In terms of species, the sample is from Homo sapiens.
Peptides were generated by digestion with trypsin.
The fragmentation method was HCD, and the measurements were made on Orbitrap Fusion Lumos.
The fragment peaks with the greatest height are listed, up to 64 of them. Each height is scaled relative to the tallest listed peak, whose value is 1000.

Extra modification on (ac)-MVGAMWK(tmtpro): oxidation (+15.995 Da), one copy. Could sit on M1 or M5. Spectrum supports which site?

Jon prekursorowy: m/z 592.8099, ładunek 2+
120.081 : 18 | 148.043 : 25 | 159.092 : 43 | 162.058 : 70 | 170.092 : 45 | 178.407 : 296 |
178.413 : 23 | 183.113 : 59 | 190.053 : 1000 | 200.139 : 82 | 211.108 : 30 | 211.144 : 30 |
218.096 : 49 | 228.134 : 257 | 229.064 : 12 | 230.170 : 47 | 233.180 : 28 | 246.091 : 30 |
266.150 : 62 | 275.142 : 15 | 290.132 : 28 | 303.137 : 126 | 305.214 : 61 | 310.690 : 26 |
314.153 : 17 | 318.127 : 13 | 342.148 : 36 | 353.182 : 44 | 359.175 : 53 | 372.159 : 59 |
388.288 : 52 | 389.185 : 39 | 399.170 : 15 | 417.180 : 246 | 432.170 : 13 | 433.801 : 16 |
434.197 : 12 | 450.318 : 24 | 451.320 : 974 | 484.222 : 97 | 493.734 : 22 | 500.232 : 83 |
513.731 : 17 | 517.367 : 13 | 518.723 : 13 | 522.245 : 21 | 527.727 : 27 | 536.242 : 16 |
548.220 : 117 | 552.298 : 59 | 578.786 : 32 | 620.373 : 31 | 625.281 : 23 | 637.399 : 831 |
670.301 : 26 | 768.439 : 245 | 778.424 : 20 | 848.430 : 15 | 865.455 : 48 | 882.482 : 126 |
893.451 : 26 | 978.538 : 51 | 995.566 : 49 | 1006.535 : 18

With the modification at M1, the peptide reads (ac)-M(ox)VGAMWK(tmtpro). The ion evidence from b1 at 190.053, b4 at 417.180 and y3 at 768.439 matches a modified M1 and not a modification on M5.

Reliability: 95%
Marked peaks: y1 = 451.32 | y2 = 637.40 | y3 = 768.44 | y6 = 995.57 | b1 = 190.05 | b4 = 417.18 | b5 = 548.22 | y2-NH3 = 620.37 | y6-NH3 = 978.54 | b4-CH4SO = 353.18 | b4-H2O = 399.17 | b5-CH4SO = 484.22 | b6-CH4SO = 670.30 | a1 = 162.06 | a4 = 389.19 | int(VGA) = 228.13 | int(MW-CO) = 290.13 | int(MW) = 318.13 | int(VGAM) = 359.18 | imm. W = 159.09 | tag ion = 305.21